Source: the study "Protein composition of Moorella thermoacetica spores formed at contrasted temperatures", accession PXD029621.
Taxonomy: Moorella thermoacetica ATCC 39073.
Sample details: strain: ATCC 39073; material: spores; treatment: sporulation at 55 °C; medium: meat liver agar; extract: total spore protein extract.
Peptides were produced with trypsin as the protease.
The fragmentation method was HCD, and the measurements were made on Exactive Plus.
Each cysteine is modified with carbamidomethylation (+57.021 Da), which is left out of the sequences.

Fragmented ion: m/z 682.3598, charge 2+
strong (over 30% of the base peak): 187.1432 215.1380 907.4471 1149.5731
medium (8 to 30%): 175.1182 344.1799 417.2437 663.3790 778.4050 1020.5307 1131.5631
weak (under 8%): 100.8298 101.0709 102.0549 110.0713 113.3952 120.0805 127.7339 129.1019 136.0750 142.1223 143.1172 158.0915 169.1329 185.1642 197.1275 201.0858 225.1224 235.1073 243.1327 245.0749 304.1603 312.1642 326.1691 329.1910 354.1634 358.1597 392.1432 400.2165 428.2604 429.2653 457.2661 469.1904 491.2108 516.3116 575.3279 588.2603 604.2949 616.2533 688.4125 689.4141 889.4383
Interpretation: TLEIEDFVLER (prob. 99%)
Mods: none
Calculated monoisotopic mass: 1362.7031 Da
Precursor mass error: +1.4 ppm
Share of listed intensity explained: 90%
Bond coverage: 9 of 10
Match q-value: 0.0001
Observed mass: 1362.705 Da
Order taken from the database: T1-L2
Fragment assignments: a2 at 187.1432, b2 at 215.1380, y9 at 1149.5731, y7 at 907.4471, y8 at 1020.5307, b3 at 344.1799, y5 at 663.3790, y6 at 778.4050, y1 at 175.1182, y3 at 417.2437, y9-18 at 1131.5631, imm(F) at 120.0805, internal-LE at 243.1327, b2-18 at 197.1275, y4 at 516.3116, imm(E) at 102.0549, y2 at 304.1603, b3-18 at 326.1691, y7-18 at 889.4383, internal-LE-18 at 225.1224, a4 at 429.2653, y3-17 at 400.2165, internal-ED at 245.0749, b4 at 457.2661, internal-EDF at 392.1432, y1-17 at 158.0915, internal-EDFV at 491.2108, internal-IED at 358.1597